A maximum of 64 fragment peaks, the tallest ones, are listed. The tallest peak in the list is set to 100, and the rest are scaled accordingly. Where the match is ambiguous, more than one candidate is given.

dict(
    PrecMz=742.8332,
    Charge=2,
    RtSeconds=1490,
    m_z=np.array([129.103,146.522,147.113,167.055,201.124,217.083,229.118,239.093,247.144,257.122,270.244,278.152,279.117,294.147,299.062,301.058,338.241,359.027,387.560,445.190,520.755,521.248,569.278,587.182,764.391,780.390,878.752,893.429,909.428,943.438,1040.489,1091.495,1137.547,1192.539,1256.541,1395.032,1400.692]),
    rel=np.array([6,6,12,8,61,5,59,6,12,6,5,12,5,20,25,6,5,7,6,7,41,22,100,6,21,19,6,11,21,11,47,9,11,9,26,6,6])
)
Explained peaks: 147.113 y1 +K | 294.147 y2 +M[Oxidation] | 780.390 y7 | 909.428 y8 +E | 1040.489 y9 +M | 1256.541 y11 +TD | 229.118 b2 +VE | 445.190 b4 +TD | 129.103 y1-18 | 1091.495 y10-64 | 201.124 a2 | 217.083 TD internal
Top hit: VETDMESGQTIM[Oxidation]K [90%]; VETDM[Oxidation]ESGQTIMK [5%]
Positional isomers that this scan does not fully resolve.
Chemical formula: C59H101N15O25S2
Monoisotopic mass: 1483.6534 Da
Error: -1.1 ppm
Share of listed intensity explained: 45%
Bond coverage: 6 of 12
Protein: Elongation factor G (fusA, A1B023)
Residues: 455-467
Taxon: Paracoccus denitrificans
Measured neutral mass: 1483.652 Da
Residues whose order the peaks leave open: V1-E2, T3-D4, S7-I11

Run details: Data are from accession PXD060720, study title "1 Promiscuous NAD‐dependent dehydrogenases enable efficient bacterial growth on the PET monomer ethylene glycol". Sample organism: Paracoccus denitrificans SD1. The sample: material: cells. Digest: trypsin. Acquired on Orbitrap Exploris 480 with HCD.